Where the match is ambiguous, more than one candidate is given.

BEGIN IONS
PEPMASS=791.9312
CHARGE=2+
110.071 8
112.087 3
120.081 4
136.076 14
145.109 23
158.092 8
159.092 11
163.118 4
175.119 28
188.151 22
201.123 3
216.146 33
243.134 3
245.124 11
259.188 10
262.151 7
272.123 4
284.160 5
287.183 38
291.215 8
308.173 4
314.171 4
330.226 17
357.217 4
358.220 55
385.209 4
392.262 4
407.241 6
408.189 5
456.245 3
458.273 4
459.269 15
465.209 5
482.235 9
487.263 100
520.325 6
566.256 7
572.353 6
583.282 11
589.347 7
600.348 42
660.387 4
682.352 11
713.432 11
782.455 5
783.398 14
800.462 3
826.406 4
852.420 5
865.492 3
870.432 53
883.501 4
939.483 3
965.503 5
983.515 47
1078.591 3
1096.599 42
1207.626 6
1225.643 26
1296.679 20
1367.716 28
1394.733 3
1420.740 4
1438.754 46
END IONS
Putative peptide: (itraq4)-AAAELLSTVTGYSR - high, 99%
Modified residues: an iTRAQ 4-plex tag on the N-terminus
Chemical formula: C66[13C]3H115N18[15N]O23
Matched intensity: 84%
Cleavages seen: 12 of 13
Neutral mass: 1581.848 Da
Residues whose order the peaks leave open: G11-Y12
Ion assignments: imm. R-NH3 112.087; imm. Y 136.076; whole tag 145.109; y1-NH3 158.092; y1 175.119; a1 188.151; internal LS 201.123; b1 216.146; internal EL 243.134; y2-NH3 245.124; a2 259.188; y2 262.151; internal AAE 272.123; b2 287.183; internal AEL 314.171; a3 330.226; b3 358.220; internal AAEL 385.209; y3-NH3 408.189; a4 459.269; y4-NH3 465.209; y4 482.235; b4 487.263; y5-NH3 566.256; a5 572.353; y5 583.282; b5 600.348; y6 682.352; b6 713.432; b7-H2O 782.455; y7 783.398; b7 800.462; y8-H2O 852.420; y8 870.432; b8-H2O 883.501; y9-H2O 965.503; y9 983.515; y10-H2O 1078.591; y10 1096.599; y11-H2O 1207.626; y11 1225.643; y12 1296.679; y13 1367.716

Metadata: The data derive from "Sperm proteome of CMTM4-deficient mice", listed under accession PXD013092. The sample was sourced from Mus musculus. The sample: material: sperm; itraq mix: Cmtm4 knockout and wild type. Enzyme used for proteolysis: trypsin. These spectra were measured on Q Exactive.